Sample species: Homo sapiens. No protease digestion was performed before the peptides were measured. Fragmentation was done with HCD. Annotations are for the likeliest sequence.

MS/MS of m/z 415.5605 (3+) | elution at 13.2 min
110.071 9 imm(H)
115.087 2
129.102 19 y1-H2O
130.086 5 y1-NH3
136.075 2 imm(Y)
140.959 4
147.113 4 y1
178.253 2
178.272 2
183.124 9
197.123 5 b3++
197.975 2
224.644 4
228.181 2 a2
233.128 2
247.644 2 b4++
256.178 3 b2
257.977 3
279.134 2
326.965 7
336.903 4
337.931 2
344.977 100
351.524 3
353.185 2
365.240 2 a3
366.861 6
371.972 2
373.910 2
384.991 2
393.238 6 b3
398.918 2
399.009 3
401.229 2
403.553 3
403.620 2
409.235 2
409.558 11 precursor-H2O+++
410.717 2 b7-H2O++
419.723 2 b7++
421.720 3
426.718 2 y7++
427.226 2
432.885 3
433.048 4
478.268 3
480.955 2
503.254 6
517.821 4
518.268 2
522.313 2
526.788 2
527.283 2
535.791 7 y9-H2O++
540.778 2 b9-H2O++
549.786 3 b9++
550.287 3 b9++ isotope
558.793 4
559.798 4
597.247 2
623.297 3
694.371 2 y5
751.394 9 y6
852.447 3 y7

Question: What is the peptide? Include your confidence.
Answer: RVHTGMRPYK (near certain)

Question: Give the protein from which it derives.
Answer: Zinc finger protein 586 (ZNF586, Q9NXT0), residues 393 to 402.